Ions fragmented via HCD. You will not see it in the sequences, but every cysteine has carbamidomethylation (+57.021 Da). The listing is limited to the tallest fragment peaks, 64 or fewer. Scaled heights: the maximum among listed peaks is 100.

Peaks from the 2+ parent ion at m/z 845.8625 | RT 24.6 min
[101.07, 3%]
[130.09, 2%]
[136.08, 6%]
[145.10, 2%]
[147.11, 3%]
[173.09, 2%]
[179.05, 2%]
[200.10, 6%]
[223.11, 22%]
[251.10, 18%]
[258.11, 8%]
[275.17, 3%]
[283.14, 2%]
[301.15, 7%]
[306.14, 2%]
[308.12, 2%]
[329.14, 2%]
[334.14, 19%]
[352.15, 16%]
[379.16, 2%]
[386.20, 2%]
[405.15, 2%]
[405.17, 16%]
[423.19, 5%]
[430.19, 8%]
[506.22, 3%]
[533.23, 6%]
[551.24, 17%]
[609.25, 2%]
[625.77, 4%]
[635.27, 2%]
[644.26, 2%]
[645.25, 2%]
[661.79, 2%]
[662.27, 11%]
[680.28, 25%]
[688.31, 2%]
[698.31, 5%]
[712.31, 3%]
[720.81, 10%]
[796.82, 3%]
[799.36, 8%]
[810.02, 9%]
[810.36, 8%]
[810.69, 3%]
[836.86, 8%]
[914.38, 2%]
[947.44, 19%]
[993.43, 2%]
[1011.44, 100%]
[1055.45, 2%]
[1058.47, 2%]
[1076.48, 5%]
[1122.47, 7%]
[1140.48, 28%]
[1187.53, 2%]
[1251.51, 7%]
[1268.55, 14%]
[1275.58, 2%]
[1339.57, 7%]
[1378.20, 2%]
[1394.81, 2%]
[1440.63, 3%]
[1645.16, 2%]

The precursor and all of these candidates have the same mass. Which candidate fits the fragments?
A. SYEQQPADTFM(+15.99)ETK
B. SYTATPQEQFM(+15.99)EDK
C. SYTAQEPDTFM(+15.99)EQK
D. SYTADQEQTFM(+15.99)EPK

Result: C, SYTAQEPDTFM(+15.99)EQK. For the b and y ions, the match counts are 5 for A, 8 for B, 17 for C and 8 for D.

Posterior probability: 0.99
Explained peaks:
immonium Q 101.07
y1-NH3 130.09
immonium Y 136.08
int(TA-CO) 145.10
y1 147.11
int(TA) 173.09
int(AQ) 200.10
a2 223.11
b2 251.10
int(QE) 258.11
y2 275.17
int(TAQ-H2O) 283.14
int(TAQ) 301.15
int(AQE) 329.14
b3-H2O 334.14
b3 352.15
y3-H2O 386.20
b4-H2O 405.17
b4 423.19
int(TAQE) 430.19
y8^2 506.22
b5-H2O 533.23
b5 551.24
y10-H2O^2 625.77
y11-NH3^2 661.79
b6-H2O 662.27
b6 680.28
y5 698.31
y12-NH3^2 712.31
y12^2 720.81
y6 799.36
prec-H2O^2 836.86
y7 914.38
y8-CH4SO 947.44
y8 1011.44
y9-CH4SO 1076.48
b10-H2O 1122.47
b10 1140.48
y10-NH3 1251.51
y10 1268.55
y11-CH4SO 1275.58
y11 1339.57
y12 1440.63